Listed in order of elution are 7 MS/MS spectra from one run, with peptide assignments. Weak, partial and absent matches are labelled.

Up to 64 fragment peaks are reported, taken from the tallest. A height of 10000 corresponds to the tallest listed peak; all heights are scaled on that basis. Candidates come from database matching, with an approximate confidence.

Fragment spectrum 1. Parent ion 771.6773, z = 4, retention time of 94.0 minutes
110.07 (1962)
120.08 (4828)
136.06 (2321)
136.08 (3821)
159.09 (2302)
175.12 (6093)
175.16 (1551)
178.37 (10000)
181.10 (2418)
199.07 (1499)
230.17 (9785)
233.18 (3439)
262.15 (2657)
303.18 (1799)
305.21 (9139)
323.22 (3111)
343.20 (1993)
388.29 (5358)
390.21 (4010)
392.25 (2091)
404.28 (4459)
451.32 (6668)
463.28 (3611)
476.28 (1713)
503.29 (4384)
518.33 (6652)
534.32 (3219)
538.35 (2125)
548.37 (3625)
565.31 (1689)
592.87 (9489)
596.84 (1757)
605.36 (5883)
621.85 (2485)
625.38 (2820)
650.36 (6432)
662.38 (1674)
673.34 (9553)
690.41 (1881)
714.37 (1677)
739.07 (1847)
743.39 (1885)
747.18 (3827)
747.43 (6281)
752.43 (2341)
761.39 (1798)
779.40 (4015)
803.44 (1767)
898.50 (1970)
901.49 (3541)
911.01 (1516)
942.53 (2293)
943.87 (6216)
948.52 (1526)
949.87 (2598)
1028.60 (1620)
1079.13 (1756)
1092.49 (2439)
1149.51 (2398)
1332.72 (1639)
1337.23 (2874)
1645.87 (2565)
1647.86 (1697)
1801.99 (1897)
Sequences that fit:
* [+304.2071]-SAAAFK[+304.2071]PVGS[+79.9663]TSVK[+304.2071]SPSWQR	35%
* [+304.2071]-SAAAFK[+304.2071]PVGSTS[+79.9663]VK[+304.2071]SPSWQR	25%
* [+304.2071]-SAAAFK[+304.2071]PVGSTSVK[+304.2071]S[+79.9663]PSWQR	20%
* [+304.2071]-SAAAFK[+304.2071]PVGST[+79.9663]SVK[+304.2071]SPSWQR	20%
Peak assignments for the leading candidate: 120.08 [F immonium]; 159.09 [W immonium]; 175.12 [y1]; 303.18 [y2]; 305.21 [whole tag]; 392.25 [b1]; 463.28 [b2]; 534.32 [b3]; 592.87 [b6 2+]; 596.84 [y7 2+]; 605.36 [b4]; 673.34 [y5]; 747.18 [parent-H3PO4 4+]; 747.43 [parent-H3PO4 4+ 13C]; 752.43 [b5]; 803.44 [y12-H3PO4 2+]; 901.49 [y14-H3PO4 2+]; 1801.99 [y14-H3PO4]

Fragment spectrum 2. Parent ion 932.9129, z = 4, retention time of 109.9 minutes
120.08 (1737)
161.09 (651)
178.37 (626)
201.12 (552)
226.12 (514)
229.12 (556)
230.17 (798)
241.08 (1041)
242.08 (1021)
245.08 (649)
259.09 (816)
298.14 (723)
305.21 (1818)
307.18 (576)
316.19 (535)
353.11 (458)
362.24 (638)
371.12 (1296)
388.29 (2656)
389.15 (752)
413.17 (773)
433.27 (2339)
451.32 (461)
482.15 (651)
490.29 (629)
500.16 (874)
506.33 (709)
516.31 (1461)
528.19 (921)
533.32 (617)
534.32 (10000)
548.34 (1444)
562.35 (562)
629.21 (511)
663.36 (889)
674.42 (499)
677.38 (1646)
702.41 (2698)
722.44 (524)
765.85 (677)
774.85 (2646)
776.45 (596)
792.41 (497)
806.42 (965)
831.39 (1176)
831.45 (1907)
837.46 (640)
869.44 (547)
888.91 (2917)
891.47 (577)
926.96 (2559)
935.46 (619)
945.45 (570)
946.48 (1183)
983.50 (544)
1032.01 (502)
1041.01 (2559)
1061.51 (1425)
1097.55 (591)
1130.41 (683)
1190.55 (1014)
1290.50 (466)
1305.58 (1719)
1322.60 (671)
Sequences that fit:
* [+304.2071]-QTN[+0.9840]EGEVEEES[+79.9663]SSQVEQEDFVMEGHGK[+304.2071] at M+1	15%
* [+304.2071]-QTNEGEVEEES[+79.9663]SSQVEQ[+0.9840]EDFVMEGHGK[+304.2071] at M+1	10%
* [+304.2071]-QTNEGEVEEES[+79.9663]SSQ[+0.9840]VEQEDFVMEGHGK[+304.2071] at M+1	10%
* [+304.2071]-QTNEGEVEEES[+79.9663]SSQVEQEDFVMEGHGK[+304.2071] at M+2	5%
* something else	60%
Peak assignments for the leading candidate: 120.08 [F immonium]; 305.21 [whole tag]; 433.27 [b1]; 451.32 [y1]; 506.33 [a2]; 516.31 [b2-H2O]; 534.32 [b2]

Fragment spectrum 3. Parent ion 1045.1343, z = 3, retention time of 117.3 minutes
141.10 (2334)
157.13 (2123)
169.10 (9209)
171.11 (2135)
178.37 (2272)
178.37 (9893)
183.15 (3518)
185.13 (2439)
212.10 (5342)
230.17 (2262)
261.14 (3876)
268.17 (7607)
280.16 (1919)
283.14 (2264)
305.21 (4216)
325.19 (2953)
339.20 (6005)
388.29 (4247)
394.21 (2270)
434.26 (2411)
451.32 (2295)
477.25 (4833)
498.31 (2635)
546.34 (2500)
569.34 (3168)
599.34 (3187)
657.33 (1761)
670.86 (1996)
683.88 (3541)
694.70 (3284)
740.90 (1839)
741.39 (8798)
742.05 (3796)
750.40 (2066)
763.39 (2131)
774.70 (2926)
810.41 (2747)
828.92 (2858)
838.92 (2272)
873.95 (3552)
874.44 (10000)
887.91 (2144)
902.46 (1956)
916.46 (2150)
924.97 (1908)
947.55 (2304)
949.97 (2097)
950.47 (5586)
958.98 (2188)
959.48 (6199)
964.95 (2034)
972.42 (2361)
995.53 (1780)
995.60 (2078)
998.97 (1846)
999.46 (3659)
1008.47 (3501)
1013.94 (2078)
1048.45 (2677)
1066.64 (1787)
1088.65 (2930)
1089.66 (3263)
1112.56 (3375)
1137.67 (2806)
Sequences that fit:
* [+304.2071]-EK[+304.2071]EAAGGNDS[+79.9663]S[+79.9663]GATS[+79.9663]PINPAVALE	30%
* [+304.2071]-EK[+304.2071]EAAGGNDSS[+79.9663]GAT[+79.9663]S[+79.9663]PINPAVALE	15%
* [+304.2071]-EK[+304.2071]EAAGGNDS[+79.9663]SGAT[+79.9663]S[+79.9663]PINPAVALE	15%
* something else	40%
Peak assignments for the leading candidate: 261.14 [y2]; 305.21 [whole tag]; 434.26 [b1]; 498.31 [b3 2+]; 569.34 [b5 2+]; 599.34 [y6]; 740.90 [b9 2+]; 995.60 [b3]; 1013.94 [b14-NH3 2+]; 1066.64 [b4]; 1137.67 [b5]

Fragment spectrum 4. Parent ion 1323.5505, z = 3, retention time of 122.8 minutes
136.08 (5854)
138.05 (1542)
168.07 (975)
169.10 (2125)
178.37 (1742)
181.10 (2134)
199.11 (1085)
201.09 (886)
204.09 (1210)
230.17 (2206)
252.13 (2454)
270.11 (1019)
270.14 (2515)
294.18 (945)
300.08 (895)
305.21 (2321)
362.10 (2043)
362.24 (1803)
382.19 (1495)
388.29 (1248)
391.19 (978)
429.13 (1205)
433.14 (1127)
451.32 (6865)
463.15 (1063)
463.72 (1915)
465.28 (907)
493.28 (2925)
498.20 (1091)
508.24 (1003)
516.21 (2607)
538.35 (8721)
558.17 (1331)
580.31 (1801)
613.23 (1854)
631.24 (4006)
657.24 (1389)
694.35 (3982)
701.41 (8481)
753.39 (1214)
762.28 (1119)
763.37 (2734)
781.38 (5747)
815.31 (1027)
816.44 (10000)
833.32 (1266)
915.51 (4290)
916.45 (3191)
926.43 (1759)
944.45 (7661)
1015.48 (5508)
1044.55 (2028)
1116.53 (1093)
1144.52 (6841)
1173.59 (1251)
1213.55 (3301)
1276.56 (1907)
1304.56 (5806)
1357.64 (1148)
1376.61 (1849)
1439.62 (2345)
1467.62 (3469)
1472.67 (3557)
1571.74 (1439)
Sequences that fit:
* [+304.2071]-GMSNSYAEC[+57.0215]YPATMDDMAVDS[+79.9663]DEEVDYSK[+304.2071]	99%
Peak assignments: 136.08 [Y immonium]; 169.10 [int(PA)]; 201.09 [int(AE)]; 252.13 [int(PAT-H2O)]; 270.14 [int(PAT)]; 305.21 [whole tag]; 362.10 [int(MDD)]; 362.24 [b1]; 433.14 [int(DDMA)]; 451.32 [y1]; 463.15 [int(TMDD)]; 465.28 [a2]; 493.28 [b2]; 516.21 [int(PATMD)]; 538.35 [y2]; 580.31 [b3]; 631.24 [int(PATMDD)]; 694.35 [b4]; 701.41 [y3]; 753.39 [a5]; 763.37 [b5-H2O]; 781.38 [b5]; 816.44 [y4]; 915.51 [y5]; 916.45 [a6]; 926.43 [b6-H2O]; 944.45 [b6]; 1015.48 [b7]; 1044.55 [y6]; 1116.53 [a8]; 1144.52 [b8]; 1173.59 [y7]; 1276.56 [a9]; 1304.56 [b9]; 1357.64 [y9-H3PO4]; 1439.62 [a10]; 1467.62 [b10]; 1472.67 [y10-H3PO4]; 1571.74 [y11-H3PO4]

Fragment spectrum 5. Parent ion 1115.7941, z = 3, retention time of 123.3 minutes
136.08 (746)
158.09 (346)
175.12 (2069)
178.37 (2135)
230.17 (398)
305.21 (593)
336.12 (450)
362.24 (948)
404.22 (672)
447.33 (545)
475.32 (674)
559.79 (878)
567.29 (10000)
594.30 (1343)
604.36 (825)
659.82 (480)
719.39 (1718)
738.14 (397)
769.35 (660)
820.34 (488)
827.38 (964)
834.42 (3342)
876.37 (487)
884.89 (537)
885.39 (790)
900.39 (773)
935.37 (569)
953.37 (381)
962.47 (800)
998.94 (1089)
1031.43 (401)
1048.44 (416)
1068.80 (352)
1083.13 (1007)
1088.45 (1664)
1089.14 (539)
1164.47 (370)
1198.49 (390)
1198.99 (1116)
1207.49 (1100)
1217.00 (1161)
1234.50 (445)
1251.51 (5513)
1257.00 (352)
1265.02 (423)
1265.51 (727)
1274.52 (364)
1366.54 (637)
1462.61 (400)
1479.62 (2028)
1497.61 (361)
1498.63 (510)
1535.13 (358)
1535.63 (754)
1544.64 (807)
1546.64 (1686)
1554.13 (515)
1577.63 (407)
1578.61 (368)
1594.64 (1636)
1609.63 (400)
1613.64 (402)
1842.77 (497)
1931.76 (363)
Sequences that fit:
* [+304.2071]-GLEDDQRS[+79.9663]MGYDDLDYGMMSDYGTAR	99%
Peak assignments: 136.08 [Y immonium]; 158.09 [y1-NH3]; 175.12 [y1]; 305.21 [whole tag]; 336.12 [int(GYD)]; 362.24 [b1]; 404.22 [y4]; 447.33 [a2]; 475.32 [b2]; 559.79 [b7 2+]; 567.29 [y5]; 594.30 [b8-H3PO4 2+]; 604.36 [b3]; 659.82 [b9-H3PO4 2+]; 719.39 [b4]; 769.35 [y7]; 827.38 [b12-H3PO4 2+]; 834.42 [b5]; 876.37 [b12 2+]; 884.89 [b13-H3PO4 2+]; 885.39 [b13-H3PO4 2+ 13C]; 900.39 [y8]; 962.47 [b6]; 998.94 [b15-H3PO4 2+]; 1031.43 [y9]; 1083.13 [parent-H3PO4 3+]; 1088.45 [y10]; 1207.49 [y21-H3PO4 2+]; 1251.51 [y11]; 1366.54 [y12]; 1479.62 [y13]; 1577.63 [y14-NH3]; 1594.64 [y14]

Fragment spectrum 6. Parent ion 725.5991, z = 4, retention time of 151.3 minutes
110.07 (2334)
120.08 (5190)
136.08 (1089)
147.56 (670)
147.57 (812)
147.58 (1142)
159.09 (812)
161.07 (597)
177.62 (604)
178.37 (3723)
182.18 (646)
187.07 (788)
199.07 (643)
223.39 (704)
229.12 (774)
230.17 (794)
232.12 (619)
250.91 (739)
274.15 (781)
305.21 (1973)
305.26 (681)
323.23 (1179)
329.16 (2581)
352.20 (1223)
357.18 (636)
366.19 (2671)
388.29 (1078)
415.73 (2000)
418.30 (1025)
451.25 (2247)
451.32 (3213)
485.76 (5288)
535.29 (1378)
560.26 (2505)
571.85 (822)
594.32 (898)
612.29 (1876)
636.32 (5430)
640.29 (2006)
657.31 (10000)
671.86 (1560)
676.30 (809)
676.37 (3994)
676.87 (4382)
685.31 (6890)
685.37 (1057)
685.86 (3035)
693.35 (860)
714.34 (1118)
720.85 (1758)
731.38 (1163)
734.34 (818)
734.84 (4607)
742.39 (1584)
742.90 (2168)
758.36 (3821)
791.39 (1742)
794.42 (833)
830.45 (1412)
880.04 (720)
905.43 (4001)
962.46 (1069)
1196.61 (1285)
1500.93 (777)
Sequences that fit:
* [+304.2071]-GMTHVAS[+79.9663]VSDVLLDNAFTPPC[+57.0215]QR	98%
Peak assignments: 110.07 [H immonium]; 120.08 [F immonium]; 229.12 [int(LD)]; 305.21 [whole tag]; 329.16 [y5 2+]; 366.19 [b4 2+]; 415.73 [b5 2+]; 451.25 [b6 2+]; 485.76 [b7-H3PO4 2+]; 535.29 [b8-H3PO4 2+]; 560.26 [y4]; 594.32 [b3]; 636.32 [b10-H3PO4 2+]; 640.29 [y5-NH3]; 657.31 [y5]; 676.30 [b10-H2O 2+]; 685.31 [b10 2+]; 685.86 [b11-H3PO4 2+]; 731.38 [b4]; 734.84 [b11 2+]; 742.39 [b12-H3PO4 2+]; 742.90 [b12-H3PO4 2+ 13C]; 758.36 [y6]; 791.39 [b12 2+]; 830.45 [b5]; 905.43 [y7]; 962.46 [b15 2+]

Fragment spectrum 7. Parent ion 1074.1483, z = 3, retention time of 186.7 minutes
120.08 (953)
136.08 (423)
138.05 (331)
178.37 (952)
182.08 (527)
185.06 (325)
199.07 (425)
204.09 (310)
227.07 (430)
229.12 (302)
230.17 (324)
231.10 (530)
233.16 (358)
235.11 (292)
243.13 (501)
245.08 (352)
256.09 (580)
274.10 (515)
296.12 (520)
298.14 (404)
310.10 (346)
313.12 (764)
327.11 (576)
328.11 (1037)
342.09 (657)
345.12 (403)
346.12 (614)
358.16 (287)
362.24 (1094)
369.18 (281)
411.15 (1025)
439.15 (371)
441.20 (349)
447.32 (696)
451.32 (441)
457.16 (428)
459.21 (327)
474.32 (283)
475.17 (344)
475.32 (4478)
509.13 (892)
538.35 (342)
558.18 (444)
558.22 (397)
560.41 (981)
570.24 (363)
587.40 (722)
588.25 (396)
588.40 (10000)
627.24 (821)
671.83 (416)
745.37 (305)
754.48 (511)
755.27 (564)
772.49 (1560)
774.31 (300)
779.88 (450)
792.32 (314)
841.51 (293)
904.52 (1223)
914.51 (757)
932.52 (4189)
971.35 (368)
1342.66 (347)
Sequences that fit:
* [+304.2071]-GLLPSC[+57.0215]PS[+79.9663]EDFSFIEDTEILDSAMY	85%
* something else	15%
Peak assignments: 120.08 [F immonium]; 136.08 [Y immonium]; 182.08 [y1]; 227.07 [int(ED-H2O)]; 229.12 [int(LD)]; 231.10 [int(TE)]; 235.11 [int(FS)]; 243.13 [int(IE)]; 245.08 [int(ED)]; 256.09 [int(DSA-H2O)]; 274.10 [int(DSA)]; 313.12 [y2]; 327.11 [int(PSC[+57.0215]-H2O)]; 328.11 [int(EDT-H2O)]; 345.12 [int(PSC[+57.0215])]; 346.12 [int(EDT)]; 358.16 [int(IED)]; 362.24 [b1]; 447.32 [a2]; 459.21 [int(IEDT)]; 475.17 [int(EDTE)]; 475.32 [b2]; 509.13 [int(PS[+79.9663]ED)]; 560.41 [a3]; 588.40 [b3]; 754.48 [b5-H2O]; 772.49 [b5]; 904.52 [a6]; 914.51 [b6-H2O]; 932.52 [b6]; 1342.66 [b10-H3PO4]

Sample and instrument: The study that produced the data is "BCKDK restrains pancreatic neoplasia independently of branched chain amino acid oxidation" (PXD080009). The origin of the sample is Mus musculus. Recorded for this sample: material: pancreas tissue; extract: phosphopeptide enrichment (Fe-NTA). Digest: trypsin. Fragmentation by HCD; spectra measured on Orbitrap Fusion Lumos.